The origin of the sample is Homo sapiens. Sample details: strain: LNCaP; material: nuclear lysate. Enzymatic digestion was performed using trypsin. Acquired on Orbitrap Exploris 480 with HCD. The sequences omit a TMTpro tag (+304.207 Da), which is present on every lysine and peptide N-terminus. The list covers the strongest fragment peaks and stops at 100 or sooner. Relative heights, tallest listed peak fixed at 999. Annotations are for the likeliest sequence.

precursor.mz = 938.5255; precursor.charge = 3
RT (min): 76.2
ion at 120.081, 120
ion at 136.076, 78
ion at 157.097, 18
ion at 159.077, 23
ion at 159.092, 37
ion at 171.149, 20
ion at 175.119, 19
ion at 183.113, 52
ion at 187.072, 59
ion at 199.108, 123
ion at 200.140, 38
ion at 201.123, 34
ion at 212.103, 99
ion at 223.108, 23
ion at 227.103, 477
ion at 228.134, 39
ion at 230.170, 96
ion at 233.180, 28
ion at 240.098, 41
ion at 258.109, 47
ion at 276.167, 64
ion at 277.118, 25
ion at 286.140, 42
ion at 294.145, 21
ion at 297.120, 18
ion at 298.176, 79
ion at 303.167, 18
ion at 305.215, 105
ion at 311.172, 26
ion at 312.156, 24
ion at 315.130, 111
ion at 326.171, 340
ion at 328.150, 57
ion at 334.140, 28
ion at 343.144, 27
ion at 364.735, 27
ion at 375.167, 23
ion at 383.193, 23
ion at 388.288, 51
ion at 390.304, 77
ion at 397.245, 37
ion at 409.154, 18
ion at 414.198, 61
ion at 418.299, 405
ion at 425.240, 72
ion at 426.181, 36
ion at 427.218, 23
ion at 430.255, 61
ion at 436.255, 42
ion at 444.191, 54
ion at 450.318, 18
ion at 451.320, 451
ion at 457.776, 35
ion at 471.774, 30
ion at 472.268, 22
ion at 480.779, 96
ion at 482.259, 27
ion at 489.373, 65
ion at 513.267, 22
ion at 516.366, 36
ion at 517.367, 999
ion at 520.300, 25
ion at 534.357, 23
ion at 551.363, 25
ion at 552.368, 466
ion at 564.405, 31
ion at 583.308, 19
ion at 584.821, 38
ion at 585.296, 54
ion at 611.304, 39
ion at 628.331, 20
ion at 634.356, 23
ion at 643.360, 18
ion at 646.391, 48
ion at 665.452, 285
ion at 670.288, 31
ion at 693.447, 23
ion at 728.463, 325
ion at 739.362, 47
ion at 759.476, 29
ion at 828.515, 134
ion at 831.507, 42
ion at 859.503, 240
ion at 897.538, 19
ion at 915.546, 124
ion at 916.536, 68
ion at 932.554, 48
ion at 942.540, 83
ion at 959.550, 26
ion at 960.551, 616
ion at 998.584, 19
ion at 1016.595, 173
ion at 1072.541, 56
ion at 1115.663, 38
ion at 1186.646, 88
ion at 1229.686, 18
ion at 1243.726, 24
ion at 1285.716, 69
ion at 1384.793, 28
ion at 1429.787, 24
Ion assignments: y1 +K (451.320), y2 +T (552.368), y3 +L (665.452), y4 +Y (828.515), y5 +S (915.546), y6 +T (1016.595), y7 +V (1115.663), y8 +Q (1243.726), y10 +GE (1429.787), b1 +L (418.299), b2 +V (517.367), b4 +PN (728.463), b5 +M (859.503), b6 +T (960.551), b8 +PE (1186.646), b9 +V (1285.716), b10 +V (1384.793), y2-H2O (534.357), y5-H2O (897.538), y6-H2O (998.584), b6-H2O (942.540), a1 (390.304), a2 (489.373), a5 (831.507), a6 (932.554), int VG (157.097), int GE-CO (159.077), int VT-H2O (183.113), int GE (187.072), int TP (199.108), int QV-CO (200.140), int VT (201.123), int PN (212.103), int PE (227.103), int QV (228.134), int EQ-H2O (240.098), int EQ (258.109), int VGE (286.140), int GEQ-H2O (297.120), int VPN (311.172), int GEQ (315.130), int PEV (326.171), int TPE (328.150), int PNM (343.144), int VGEQ (414.198), int PEVV (425.240), int TPEV (427.218), int PNMT (444.191), int PEVVG (482.259), int PEVVGE (611.304), int PNMTPE (670.288), imm(Y) (136.076), intact tag (305.215)
Possible sequences:
- LVPNMTPEVVGEQVTSYLTK 99%
Modified residues: only the fixed ones
Formula: C114[13C]14H211N25[15N]4O38S
Monoisotopic mass: 2812.5542 Da
Mass error: +0.2 ppm
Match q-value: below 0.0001
From protein: Cytosolic non-specific dipeptidase (CNDP2, Q96KP4)
Position in protein: 344-363